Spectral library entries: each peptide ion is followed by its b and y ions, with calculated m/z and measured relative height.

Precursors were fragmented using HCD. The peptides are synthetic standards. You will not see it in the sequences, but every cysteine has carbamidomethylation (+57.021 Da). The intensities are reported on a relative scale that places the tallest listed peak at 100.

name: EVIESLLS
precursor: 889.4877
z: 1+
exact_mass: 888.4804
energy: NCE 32
peak_mz: [219.13,229.12,342.20,471.24,558.28,671.36]
i: [15,100,95,43,71,23]
label: ["y2+","b2+","b3+","b4+","b5+","b6+"]

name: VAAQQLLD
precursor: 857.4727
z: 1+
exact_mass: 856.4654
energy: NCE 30
peak_mz: [171.11,242.15,247.13,370.21,488.27,498.27,611.35,724.44]
i: [33,67,15,100,21,82,92,24]
label: ["b2+","b3+","y2+","b4+","y4+","b5+","b6+","b7+"]

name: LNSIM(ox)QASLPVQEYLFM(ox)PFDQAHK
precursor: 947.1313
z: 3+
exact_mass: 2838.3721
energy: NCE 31
peak_mz: [147.11,228.13,284.17,315.17,355.21,421.71,428.25,483.27,495.23,568.76,575.29,598.29,625.31,703.34,745.36,774.38,835.39,842.42,861.41,933.45,974.50,989.45,989.99,1136.52,1170.62,1249.60,1412.67,1427.72,1541.71,1865.89]
i: [7,25,13,26,10,5,3,18,4,2,6,11,2,5,7,8,2,100,9,15,17,21,3,27,4,13,8,3,6,5]
label: ["y1+","b2+","y2+","b3+","y3+","y7++","b4+","y4+","y8++","y9++","b5+","y5+","y10++","b6+","y6+","b7+","y13++","y7+","b8+","y15++","b9+","y8+","y16++","y9+","b11+","y10+","y11+","b13+","y12+","y15+"]